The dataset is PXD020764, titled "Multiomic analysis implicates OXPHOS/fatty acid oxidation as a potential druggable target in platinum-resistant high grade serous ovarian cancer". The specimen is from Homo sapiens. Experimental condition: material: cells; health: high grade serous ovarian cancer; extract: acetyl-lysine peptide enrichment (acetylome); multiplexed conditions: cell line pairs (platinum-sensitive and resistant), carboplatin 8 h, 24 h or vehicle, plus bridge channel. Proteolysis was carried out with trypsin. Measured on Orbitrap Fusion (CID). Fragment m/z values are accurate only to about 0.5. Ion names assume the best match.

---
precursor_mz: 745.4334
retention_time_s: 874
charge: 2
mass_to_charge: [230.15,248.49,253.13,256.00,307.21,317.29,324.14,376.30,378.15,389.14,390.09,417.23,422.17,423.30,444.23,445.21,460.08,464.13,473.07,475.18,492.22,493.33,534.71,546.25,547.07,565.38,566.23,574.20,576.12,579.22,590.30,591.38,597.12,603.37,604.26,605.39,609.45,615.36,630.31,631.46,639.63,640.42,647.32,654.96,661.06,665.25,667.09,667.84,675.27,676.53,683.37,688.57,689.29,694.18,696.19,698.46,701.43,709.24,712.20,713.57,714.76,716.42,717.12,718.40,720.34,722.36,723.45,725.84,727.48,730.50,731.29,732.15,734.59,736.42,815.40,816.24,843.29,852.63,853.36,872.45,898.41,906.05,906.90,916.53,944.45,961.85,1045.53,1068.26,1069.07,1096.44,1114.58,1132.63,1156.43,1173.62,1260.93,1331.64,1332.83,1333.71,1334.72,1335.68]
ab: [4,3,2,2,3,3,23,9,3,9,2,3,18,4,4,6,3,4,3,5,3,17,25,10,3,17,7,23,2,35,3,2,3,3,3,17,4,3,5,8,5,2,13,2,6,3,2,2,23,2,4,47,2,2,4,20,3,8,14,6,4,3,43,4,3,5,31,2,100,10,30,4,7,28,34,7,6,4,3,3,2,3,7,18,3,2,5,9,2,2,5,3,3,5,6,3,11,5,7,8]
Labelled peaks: 376.30 -> y1, 417.23 -> a2, 445.21 -> b2, 546.25 -> y2 or a3, 574.20 -> b3, 630.31 -> y3-NH3, 647.32 -> y3, 675.27 -> b4, 701.43 -> y4-NH3, 718.40 -> y4, 736.42 -> prec-H2O^2+, 815.40 -> y5, 816.24 -> y5 isotope, 843.29 -> b6, 898.41 -> y6-H2O, 916.53 -> y6, 944.45 -> b7, 1045.53 -> y7, 1096.44 -> b8-H2O, 1114.58 -> b8, 1173.62 -> y8
Putative IDs: {"(+229.16)-SQETPATK(+42.01)K(+229.16)": 0.99}
Mods: a TMT 6/10/11-plex tag on the N-terminus, acetylation on K8 and a TMT 6/10/11-plex tag on K9 | Theoretical neutral mass: 1488.8554 Da | Precursor error: -2.1 ppm | Bonds covered: 8 of 8 | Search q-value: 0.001 | Protein: U1 small nuclear ribonucleoprotein A (SNRPA, P09012) | Protein positions: 115-123 | Precursor neutral mass: 1488.852 Da | Order not fixed by the main ion series: none